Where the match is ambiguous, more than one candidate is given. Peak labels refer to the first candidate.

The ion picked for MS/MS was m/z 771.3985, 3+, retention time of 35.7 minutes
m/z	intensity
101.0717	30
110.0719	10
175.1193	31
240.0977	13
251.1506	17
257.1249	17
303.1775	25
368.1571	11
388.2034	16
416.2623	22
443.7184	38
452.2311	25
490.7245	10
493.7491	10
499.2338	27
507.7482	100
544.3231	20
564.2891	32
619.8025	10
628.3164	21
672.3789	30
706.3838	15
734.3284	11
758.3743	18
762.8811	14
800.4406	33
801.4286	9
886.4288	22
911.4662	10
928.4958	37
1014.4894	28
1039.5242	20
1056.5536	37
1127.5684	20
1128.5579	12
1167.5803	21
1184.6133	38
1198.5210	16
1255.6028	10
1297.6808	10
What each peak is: 175.12 y_1, 303.18 y_2, 416.26 y_3, 544.32 y_4, 672.38 y_5, 800.44 y_6, 928.50 y_7, 1056.55 y_8, 1184.61 y_9, 251.15 b_2, 758.37 b_6, 886.43 b_7, 443.72 b_7^2, 1014.49 b_8, 507.75 b_8^2, 1127.57 b_9, 564.29 b_9^2, 628.32 b_10^2, 911.47 y_7-17, 1039.52 y_8-17, 1167.58 y_9-17, 619.80 b_10-17^2, 257.12 internal QQ, 101.07 immonium Q, 110.07 immonium H
Interpretation: LHHQNQQQIQQQQQQLQR via the M+1 peak (prob. 0.90)
Chemical formula: C95H155N37O31 | Theoretical neutral mass: 2310.1690 Da | Explained intensity: 77% | Cleavages seen: 13 of 17 | From protein: Mediator of RNA polymerase II transcription subunit 15 (MED15, Q96RN5) | Taxon: Homo sapiens | Order taken from the database: L1-H2, H3-Q6

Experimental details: Species sampled: Homo sapiens. The sample: material: cell line; strain: IGROV1CP. enzyme=trypsin. Fragmentation type: HCD.